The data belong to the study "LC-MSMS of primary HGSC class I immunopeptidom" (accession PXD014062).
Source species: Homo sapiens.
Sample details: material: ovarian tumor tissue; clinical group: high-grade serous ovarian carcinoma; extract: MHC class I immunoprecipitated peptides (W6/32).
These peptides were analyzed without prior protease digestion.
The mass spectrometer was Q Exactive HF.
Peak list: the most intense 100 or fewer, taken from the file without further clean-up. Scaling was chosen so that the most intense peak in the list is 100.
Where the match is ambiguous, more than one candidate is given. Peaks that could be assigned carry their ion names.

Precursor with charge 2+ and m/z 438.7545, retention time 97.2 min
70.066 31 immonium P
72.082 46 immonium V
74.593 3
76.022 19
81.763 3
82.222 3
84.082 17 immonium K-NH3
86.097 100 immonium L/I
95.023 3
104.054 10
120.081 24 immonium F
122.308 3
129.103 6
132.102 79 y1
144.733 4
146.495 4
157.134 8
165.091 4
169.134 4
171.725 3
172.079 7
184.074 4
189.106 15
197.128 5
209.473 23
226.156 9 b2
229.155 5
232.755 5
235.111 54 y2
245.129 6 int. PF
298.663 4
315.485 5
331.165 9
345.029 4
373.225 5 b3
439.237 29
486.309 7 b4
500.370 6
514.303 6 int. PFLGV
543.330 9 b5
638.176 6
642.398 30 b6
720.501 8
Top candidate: KPFLGVCL
Match confidence: secure, 99%
Not ruled out: none found
Mods: none; Calculated monoisotopic mass: 875.4939 Da; Mass error: +0.6 ppm; Backbone bonds with an ion: 6 of 7; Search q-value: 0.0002; Protein's organism: Homo sapiens; Residues whose order the peaks leave open: K1-P2